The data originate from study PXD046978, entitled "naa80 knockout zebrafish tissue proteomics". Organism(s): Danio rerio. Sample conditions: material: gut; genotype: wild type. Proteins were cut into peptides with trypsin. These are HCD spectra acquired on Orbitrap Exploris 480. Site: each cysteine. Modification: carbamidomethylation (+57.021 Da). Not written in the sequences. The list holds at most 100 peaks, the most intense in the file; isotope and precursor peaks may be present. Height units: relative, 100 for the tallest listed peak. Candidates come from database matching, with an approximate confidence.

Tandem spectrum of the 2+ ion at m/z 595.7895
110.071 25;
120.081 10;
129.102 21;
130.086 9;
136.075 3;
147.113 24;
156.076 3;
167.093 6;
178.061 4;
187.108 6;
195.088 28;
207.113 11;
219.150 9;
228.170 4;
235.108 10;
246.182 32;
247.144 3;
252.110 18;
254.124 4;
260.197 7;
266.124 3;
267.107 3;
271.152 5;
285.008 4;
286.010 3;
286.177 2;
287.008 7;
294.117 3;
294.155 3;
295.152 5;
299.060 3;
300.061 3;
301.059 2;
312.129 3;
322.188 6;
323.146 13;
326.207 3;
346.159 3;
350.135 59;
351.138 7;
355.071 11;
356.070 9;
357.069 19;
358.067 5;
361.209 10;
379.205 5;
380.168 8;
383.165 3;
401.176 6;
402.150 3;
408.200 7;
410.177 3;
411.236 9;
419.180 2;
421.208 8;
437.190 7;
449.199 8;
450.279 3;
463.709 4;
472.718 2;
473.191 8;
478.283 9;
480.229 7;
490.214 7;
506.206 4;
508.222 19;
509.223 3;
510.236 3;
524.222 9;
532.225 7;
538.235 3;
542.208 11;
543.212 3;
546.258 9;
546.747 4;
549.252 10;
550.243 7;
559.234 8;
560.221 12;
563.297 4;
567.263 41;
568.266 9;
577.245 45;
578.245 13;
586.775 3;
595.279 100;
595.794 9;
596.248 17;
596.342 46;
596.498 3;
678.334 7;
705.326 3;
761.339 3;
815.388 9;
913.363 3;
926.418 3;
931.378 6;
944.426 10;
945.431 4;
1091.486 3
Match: VFEHDSSELK (99%)
Modifications: none
Chemical formula: C52H79N13O19
Precursor mass error: +2.5 ppm
Matched intensity: 18%
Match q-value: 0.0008
Protein: S-formylglutathione hydrolase (esd, Q567K2)
Species: Danio rerio
Residues whose order the peaks leave open: S6-E8
Assigned peaks:
  110.07 Imm-H
  120.08 Imm-F
  129.10 y1-H2O
  130.09 y1-NH3
  147.11 y1
  219.15 a2
  247.14 b2
  260.20 y2
  408.20 y7²⁺
  463.71 y8-H2O²⁺
  472.72 y8²⁺
  546.26 y9²⁺
  563.30 y5
  586.78 parent-H2O²⁺
  678.33 y6
  815.39 y7
  913.36 b8-H2O
  926.42 y8-H2O
  931.38 b8
  944.43 y8
  945.43 y8+i
  1091.49 y9